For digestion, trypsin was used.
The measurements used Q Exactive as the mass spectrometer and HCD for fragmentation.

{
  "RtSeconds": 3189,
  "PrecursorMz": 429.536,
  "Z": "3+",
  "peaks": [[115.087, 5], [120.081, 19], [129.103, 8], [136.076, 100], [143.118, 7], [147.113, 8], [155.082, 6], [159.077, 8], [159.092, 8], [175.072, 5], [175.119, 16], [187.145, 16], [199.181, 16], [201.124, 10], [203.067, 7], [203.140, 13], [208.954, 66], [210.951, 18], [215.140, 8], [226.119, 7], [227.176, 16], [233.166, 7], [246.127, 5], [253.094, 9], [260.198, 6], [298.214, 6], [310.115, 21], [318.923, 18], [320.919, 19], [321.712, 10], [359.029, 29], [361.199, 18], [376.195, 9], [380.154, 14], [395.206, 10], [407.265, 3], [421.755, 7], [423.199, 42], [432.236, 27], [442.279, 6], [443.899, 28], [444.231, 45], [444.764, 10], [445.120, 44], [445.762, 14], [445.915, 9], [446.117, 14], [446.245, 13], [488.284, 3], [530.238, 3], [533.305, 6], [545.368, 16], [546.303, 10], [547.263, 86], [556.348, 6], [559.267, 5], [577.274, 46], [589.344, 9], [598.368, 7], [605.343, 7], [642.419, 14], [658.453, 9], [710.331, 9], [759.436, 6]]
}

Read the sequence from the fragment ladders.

The precursor ion at m/z 429.536 carries charge 3+, so its neutral mass is 1285.586 Da.

y-ion ladder, read starting at the C-terminus, from H2O plus a proton (19.018):
y1 175.119: +156.101 = R
y2 361.199: +186.080 = W
y3 432.236: +71.037 = A
y4 547.263: +115.027 = a mass that would fit D
y5 710.331: +163.068 = Y
MH+ minus the last y ion: 576.26 = a gap (residues unknown)

b ladder as read from the N-terminus, with a proton (1.007) as the base:
b2 253.094: +252.087 = possibly D + H
b3 310.115: +57.021 = G
b4 423.199: +113.084 = L/I
b6 577.274: +154.075 = possibly G + P

These singly charged ions give only part of the sequence: <gap 252.087>GL<gap 154.075>Y<gap 115.027>AWR. L stands for leucine or isoleucine, which have the same mass.

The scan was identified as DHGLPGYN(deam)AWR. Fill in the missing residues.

- DH: calculated 252.086, observed 252.087
- PG: calculated 154.074, observed 154.075
- N(deam): calculated 115.027, observed 115.027
Its calculated mass is 1285.584 Da, and the precursor gives 1285.586.

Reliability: 99%
Peak annotations: 175.119 = y1 | 361.199 = y2 | 432.236 = y3 | 547.263 = y4 | 710.331 = y5 | 253.094 = b2 | 310.115 = b3 | 423.199 = b4 | 577.274 = b6 | 530.238 = y4-NH3 | 559.267 = b6-H2O | 395.206 = a4 | 136.076 = immonium Y | 159.092 = immonium W